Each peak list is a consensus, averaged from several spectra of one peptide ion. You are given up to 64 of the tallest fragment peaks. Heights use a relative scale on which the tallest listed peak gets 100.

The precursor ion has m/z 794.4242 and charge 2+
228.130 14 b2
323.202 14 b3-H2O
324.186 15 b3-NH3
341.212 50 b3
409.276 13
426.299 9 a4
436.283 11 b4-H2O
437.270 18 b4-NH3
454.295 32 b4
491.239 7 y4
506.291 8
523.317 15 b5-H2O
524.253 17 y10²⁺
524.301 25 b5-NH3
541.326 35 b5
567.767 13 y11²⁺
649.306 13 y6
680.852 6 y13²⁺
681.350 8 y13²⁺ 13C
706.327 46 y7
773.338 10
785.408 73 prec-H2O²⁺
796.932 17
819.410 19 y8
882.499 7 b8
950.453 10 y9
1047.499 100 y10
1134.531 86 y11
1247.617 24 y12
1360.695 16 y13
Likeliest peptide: QVLISPMLGGTTDQK 0.99
Modifications: none
Calculated mass: 1586.8338 Da
Bond coverage: 9 of 14
Protein: Glutathione S-transferase 1 (GST1, P12653)
Position in protein: 116-130
Organism: Zea mays

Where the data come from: Organism: Zea mays. For these spectra the fragmentation method was CID.